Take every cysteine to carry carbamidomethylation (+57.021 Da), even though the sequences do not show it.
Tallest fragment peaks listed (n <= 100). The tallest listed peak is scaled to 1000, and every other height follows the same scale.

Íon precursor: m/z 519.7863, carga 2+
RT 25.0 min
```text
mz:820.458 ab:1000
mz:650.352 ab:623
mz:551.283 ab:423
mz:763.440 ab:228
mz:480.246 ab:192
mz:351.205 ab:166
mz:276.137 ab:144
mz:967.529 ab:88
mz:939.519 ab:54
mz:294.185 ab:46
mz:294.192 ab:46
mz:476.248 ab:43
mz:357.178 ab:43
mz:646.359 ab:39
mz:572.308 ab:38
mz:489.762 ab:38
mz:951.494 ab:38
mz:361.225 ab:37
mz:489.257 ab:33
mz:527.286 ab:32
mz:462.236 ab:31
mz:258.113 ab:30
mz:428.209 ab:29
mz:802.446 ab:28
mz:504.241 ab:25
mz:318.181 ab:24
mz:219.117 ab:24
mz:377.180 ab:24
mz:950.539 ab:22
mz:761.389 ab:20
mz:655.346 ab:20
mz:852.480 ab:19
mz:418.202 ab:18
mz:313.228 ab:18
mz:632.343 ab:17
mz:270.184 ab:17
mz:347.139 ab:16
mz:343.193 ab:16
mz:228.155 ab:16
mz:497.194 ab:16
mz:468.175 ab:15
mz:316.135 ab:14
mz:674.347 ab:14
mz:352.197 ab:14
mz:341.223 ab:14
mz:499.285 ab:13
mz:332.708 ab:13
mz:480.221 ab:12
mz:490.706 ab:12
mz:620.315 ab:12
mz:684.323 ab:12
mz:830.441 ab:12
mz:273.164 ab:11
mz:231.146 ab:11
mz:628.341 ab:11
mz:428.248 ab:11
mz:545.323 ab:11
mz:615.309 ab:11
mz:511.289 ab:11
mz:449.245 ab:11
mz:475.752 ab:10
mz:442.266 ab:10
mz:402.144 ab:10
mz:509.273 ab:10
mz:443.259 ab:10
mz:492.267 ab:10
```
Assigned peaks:
* 294.185 = y2
* 351.205 = y3
* 480.246 = y4
* 551.283 = y5
* 650.352 = y6
* 763.440 = y7
* 820.458 = y8
* 967.529 = y9
* 219.117 = b2
* 276.137 = b3
* 462.236 = y4-H2O
* 632.343 = y6-H2O
* 802.446 = y8-H2O
* 475.752 = y9-NH3++
* 270.184 = int GLV
* 318.181 = int FGL
* 357.178 = int VAEG
Proposed peptide: AFGLVAEGFK
Reliability: 0.99
PTMs: none
Theoretical neutral mass: 1037.5546 Da
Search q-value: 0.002
Measured neutral mass: 1037.558 Da

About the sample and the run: The digesting enzyme was trypsin. The instrument was timsTOF Pro.